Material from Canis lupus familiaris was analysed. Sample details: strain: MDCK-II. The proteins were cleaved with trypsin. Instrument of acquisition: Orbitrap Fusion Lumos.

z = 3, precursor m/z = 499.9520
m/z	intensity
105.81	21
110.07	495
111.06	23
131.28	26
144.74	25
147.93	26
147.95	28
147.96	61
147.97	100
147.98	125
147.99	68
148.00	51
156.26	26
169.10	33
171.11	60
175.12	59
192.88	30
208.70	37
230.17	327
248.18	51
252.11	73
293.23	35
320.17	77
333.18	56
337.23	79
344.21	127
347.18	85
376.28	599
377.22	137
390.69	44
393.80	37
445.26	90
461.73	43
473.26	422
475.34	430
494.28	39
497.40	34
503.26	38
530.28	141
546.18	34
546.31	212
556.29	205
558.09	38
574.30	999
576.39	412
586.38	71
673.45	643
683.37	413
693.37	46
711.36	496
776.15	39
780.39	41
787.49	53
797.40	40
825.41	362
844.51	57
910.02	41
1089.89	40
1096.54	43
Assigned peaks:
y1+ +K[+229.1629] 376.28
y2+ +V 475.34
y3+ +T 576.39
y4+ +P 673.45
y4++ 337.23
y5+ +N 787.49
b1+ +[+229.1629]-N 344.21
b2+ +E 473.26
b3+ +T 574.30
b4+ +H 711.36
b5+ +N 825.41
b6++ +P 461.73
b3-H2O+ 556.29
b4-H2O++ 347.18
b7-H2O++ 503.26
a2+ 445.26
a3+ 546.31
a4+ 683.37
parent-NH3+++ 494.28
internal HN 252.11
imm H 110.07
tag ion 230.17
Best match: [+229.1629]-NETHNPTVK[+229.1629], 99%
Modifications: a TMT 6/10/11-plex tag on the N-terminus and a TMT 6/10/11-plex tag on K9 | Chemical formula: C59[13C]8H110N16[15N]2O20 | Backbone bonds with an ion: 8 of 8